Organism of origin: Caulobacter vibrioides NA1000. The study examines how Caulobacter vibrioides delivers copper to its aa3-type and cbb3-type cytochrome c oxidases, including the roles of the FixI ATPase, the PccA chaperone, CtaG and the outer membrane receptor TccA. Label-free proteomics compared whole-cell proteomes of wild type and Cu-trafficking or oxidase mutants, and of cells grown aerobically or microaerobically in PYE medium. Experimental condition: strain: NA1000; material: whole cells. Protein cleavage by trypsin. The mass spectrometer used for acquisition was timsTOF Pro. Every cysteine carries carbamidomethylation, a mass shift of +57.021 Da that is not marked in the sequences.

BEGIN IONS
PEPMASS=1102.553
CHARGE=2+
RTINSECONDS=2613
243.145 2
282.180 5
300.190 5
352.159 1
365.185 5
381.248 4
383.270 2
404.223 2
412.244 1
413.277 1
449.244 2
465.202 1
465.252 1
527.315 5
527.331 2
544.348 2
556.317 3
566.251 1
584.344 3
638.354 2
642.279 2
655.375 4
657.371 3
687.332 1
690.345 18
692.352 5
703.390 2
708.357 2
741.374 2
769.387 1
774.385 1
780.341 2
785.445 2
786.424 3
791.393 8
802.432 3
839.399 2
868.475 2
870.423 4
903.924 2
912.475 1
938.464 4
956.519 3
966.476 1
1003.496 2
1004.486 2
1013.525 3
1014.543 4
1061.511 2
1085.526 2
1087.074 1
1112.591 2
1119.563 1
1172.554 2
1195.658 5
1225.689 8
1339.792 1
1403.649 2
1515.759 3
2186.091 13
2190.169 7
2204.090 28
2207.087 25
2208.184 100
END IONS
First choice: VVTVQGAFTESFFTPEVAM(+15.99)K
Confidence: 0.99
Molecular formula: C101H154N22O31S
Cleavages seen: 12 of 19
Observed mass: 2203.091 Da
Order not fixed by the main ion series: V4-Q5, T9-E10, P15-V17, A18-K20
Ion assignments: [(365.185, "y3"), (690.345, "y6"), (791.393, "y7"), (938.464, "y8"), (1085.526, "y9"), (1172.554, "y10"), (839.399, "y15²⁺"), (1003.496, "y18²⁺"), (300.190, "b3"), (527.315, "b5"), (584.344, "b6"), (655.375, "b7"), (802.432, "b8"), (1119.563, "b11"), (282.180, "b3-H2O"), (381.248, "b4-H2O"), (638.354, "b7-NH3"), (2204.090, "precursor")]